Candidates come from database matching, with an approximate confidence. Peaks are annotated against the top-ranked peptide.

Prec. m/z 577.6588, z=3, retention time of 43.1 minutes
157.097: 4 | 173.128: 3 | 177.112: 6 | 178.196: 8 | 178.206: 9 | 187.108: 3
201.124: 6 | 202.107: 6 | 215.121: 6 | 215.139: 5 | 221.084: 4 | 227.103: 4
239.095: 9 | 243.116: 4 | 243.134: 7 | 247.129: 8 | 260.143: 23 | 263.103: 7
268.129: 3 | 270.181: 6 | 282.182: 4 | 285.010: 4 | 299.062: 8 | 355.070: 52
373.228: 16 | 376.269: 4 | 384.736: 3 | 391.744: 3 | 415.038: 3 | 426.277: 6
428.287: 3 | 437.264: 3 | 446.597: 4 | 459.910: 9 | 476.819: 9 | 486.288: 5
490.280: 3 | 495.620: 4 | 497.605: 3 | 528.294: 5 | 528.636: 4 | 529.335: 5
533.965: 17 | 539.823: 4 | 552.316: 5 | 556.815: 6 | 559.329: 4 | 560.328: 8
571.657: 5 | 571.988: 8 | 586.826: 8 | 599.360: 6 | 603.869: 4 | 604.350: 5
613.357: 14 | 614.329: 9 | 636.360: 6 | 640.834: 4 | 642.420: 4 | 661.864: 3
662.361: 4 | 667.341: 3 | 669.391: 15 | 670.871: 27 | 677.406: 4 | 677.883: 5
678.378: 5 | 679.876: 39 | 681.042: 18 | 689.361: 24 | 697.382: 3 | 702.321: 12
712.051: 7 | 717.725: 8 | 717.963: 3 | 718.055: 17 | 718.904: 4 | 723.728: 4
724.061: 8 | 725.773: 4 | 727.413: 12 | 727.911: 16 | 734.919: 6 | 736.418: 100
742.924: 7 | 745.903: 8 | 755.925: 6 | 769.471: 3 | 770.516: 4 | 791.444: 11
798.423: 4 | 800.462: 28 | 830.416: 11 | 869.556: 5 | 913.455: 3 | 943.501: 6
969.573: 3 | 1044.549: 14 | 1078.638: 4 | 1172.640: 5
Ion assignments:
mz,ion
173.128,internal-IS-CO
187.108,internal-SV
201.124,internal-IS
215.139,internal-TL
243.116,b2-NH3
247.129,y2
260.143,b2
263.103,internal-FD
373.228,b3
428.287,internal-KISV
559.329,b5
571.657,prec-H2O^3
571.988,prec-NH3^3
586.826,y10^2
636.360,y11^2
669.391,b12^2
670.871,y12-H2O^2
679.876,y12^2
702.321,y6
727.413,y13-H2O^2
727.911,y13-NH3^2
736.418,y13^2
742.924,b13^2
800.462,y14^2
830.416,y7
943.501,y8
1044.549,y9
1172.640,y10
Sequence: MKISVKTLKGNHFDL
Confidence in the match: very high, 99%
Close rivals: none found
PTMs: none | Share of listed intensity explained: 45% | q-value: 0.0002 | Neutral mass: 1729.955 Da | Residues the ladder does not order: G10-H12, D14-L15

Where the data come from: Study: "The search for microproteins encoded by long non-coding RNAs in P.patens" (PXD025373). Sample organism: Physcomitrium patens. Conditions of this sample: material: gametophore; extract: endogenous peptides. Protease digestion: not performed. Peptides were fragmented with HCD and the spectra were recorded on Q Exactive HF.